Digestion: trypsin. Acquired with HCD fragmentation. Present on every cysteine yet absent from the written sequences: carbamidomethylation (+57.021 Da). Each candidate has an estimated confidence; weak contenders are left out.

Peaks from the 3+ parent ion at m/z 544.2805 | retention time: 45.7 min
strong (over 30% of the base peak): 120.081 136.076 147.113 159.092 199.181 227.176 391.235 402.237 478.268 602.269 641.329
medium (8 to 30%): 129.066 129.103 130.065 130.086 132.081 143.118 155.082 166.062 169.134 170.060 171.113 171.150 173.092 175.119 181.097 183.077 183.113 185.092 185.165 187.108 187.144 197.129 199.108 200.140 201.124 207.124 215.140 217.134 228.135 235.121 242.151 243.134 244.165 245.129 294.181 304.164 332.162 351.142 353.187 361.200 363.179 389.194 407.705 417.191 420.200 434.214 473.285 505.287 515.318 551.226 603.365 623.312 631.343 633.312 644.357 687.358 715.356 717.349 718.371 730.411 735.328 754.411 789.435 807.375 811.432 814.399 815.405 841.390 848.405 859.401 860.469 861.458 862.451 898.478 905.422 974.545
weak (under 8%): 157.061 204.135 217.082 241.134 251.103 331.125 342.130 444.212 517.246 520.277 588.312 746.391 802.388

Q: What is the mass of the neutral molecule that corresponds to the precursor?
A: 1629.820 Da, the result of (m/z minus 1.00728) times 3.

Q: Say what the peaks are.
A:
| m/z | ion |
|---|---|
| 147.113 | y1 +K |
| 294.181 | y2 +F |
| 391.235 | y3 +P |
| 478.268 | y4 +S |
| 641.329 | y5 +Y |
| 754.411 | y6 +L |
| 811.432 | y7 +G |
| 898.478 | y8 +S |
| 129.103 | y1-H2O |
| 130.086 | y1-NH3 |
| 623.312 | y5-H2O |
| 183.077 | b2-H2O |
| 417.191 | b4-H2O |
| 602.269 | b6-H2O |
| 715.356 | b7-H2O |
| 802.388 | b8-H2O |
| 859.401 | b9-H2O |
| 173.092 | a2 |
| 332.162 | SPF internal |
| 363.179 | PHQ internal |
| 420.200 | PHQG internal |
| 434.214 | APHQ internal |
| 120.081 | imm F |
| 136.076 | imm Y |

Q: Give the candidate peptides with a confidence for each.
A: EAPHQGLSGLYSPFK [confident]

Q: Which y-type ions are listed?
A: y1, y2, y3, y4, y5, y6, y7 and y8.

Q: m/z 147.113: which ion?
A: The peak at m/z 147.113 is assigned to y1, which represents the last residue (K), charge 1+.